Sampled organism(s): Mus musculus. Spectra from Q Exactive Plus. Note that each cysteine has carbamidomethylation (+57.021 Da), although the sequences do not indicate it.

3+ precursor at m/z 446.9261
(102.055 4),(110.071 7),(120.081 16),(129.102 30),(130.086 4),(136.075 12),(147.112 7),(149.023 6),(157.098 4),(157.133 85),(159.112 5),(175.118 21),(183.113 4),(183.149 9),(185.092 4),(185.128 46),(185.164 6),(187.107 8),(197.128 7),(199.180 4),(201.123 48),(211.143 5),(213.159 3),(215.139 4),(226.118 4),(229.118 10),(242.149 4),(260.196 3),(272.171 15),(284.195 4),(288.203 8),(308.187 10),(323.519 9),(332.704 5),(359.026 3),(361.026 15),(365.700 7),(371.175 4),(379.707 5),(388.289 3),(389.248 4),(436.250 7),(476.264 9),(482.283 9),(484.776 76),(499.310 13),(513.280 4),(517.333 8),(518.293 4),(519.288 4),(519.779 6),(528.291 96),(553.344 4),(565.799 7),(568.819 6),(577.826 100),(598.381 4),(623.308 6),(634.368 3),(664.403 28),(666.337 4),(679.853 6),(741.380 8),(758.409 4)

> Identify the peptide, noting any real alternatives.
ALVSPLCVPARR
Estimated probability: 99%

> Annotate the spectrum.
{"157.098": "int SP-CO", "157.133": "a2", "159.112": "int VS-CO", "175.118": "y1", "183.149": "int PL-CO", "185.092": "int SP", "185.128": "b2", "185.164": "int LV-CO", "187.107": "int VS", "197.128": "int VP", "211.143": "int PL", "213.159": "int LV", "284.195": "b3", "371.175": "int PLC", "379.707": "y6++", "436.250": "y7++", "476.264": "y8-NH3++", "482.283": "y4-NH3", "484.776": "y8++", "499.310": "y4", "519.288": "y9-H2O++", "519.779": "y9-NH3++", "528.291": "y9++", "568.819": "y10-H2O++", "577.826": "y10++", "598.381": "y5", "634.368": "y11++", "758.409": "y6"}

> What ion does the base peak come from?
The ion y10++ accounts for m/z 577.826: the last 10 residues (VSPLCVPARR), charge 2+.